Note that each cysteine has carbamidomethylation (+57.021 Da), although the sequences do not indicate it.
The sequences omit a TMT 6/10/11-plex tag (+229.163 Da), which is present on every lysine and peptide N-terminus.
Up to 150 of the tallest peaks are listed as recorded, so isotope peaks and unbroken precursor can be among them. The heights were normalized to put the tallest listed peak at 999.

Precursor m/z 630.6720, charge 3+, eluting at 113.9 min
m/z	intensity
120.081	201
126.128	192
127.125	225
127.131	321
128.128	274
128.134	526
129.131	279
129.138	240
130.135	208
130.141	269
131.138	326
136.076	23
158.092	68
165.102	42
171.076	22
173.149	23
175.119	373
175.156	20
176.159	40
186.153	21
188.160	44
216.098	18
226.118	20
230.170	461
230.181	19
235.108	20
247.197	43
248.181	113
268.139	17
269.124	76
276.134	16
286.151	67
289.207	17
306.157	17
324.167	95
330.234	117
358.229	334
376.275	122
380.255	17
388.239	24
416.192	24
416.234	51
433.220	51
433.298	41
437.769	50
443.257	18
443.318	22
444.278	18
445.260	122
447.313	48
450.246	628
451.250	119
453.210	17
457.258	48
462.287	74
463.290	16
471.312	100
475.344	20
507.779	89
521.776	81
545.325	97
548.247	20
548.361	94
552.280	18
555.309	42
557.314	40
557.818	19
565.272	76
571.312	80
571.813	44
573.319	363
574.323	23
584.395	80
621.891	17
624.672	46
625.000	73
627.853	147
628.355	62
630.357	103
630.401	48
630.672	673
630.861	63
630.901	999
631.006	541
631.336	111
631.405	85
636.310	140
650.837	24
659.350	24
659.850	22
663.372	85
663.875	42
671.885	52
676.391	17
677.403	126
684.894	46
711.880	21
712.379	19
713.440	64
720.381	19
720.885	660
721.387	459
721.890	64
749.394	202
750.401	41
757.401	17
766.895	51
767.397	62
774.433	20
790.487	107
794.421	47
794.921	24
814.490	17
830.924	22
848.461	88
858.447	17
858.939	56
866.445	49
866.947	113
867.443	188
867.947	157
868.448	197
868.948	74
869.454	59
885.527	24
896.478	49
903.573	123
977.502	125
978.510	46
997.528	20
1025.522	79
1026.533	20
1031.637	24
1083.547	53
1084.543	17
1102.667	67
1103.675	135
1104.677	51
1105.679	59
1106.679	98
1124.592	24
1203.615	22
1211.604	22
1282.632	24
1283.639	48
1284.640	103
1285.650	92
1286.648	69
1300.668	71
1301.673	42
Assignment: QSQPSREVLADFQR
Estimated probability: 99%
Not ruled out: none close
PTMs: only the fixed ones | Mass error: -0.9 ppm | Intensity explained: 66% | Bond coverage: 12 of 13 | Protein match: Cartilage-associated protein (CRTAP, O75718) | Position in protein: 131-144 | Protein's organism: Homo sapiens | Measured neutral mass: 1888.994 Da | Order not fixed by the main ion series: P4-S5
Labelled peaks: Imm-F at 120.081, tag reporter at 126.128, tag reporter at 127.125, tag reporter at 127.131, tag reporter at 128.128, tag reporter at 128.134, tag reporter at 129.131, tag reporter at 129.138, tag reporter at 130.135, tag reporter at 130.141, tag reporter at 131.138, y1-NH3 at 158.092, y1 at 175.119, int SQ at 216.098, int QP at 226.118, cleaved tag at 230.170, int FQ at 276.134, y2-NH3 at 286.151, a1 at 330.234, b1 at 358.229, y3-NH3 at 433.220, b2 at 445.260, y3 at 450.246, y3 13C at 451.250, b6^2 at 457.258, b7^2 at 521.776, a3 at 545.325, y4-NH3 at 548.247, b3-H2O at 555.309, y4 at 565.272, b8^2 at 571.312, b8^2 13C at 571.813, b3 at 573.319, b3 13C at 574.323, prec-H2O^3 at 624.672, prec-NH3^3 at 625.000, b9^2 at 627.853, b9^2 13C at 628.355, prec^3 at 630.672, prec^3 13C at 631.006, prec^3 13C2 at 631.336, y5 at 636.310, y11-NH3^2 at 650.837, y11^2 at 659.350, y11^2 13C at 659.850, b10^2 at 663.372, b10^2 13C at 663.875, b11-H2O^2 at 711.880, b11-H2O^2 13C at 712.379, b11^2 at 720.885, b11^2 13C at 721.387, b11^2 13C2 at 721.890, y6 at 749.394, y6 13C at 750.401, b5 at 757.401, y13^2 at 766.895, y13^2 13C at 767.397, b12^2 at 794.421, b12^2 13C at 794.921, y7 at 848.461, b13^2 at 858.447, b6-NH3 at 896.478, y8 at 977.502, y8 13C at 978.510, b7-NH3 at 1025.522, b7-NH3 13C at 1026.533, b8-NH3 at 1124.592, y10-NH3 at 1203.615, y11-NH3 at 1300.668, y11-NH3 13C at 1301.673

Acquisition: Sample from Homo sapiens. Conditions of this sample: material: lung tissue; clinical group: never-smoker lung adenocarcinoma without EGFR or ALK alteration; extract: tryptic peptides, high-pH reversed-phase fraction, global proteome; fraction: 1. The proteins were cleaved with trypsin. The fragmentation method was HCD, and the measurements were made on Q Exactive.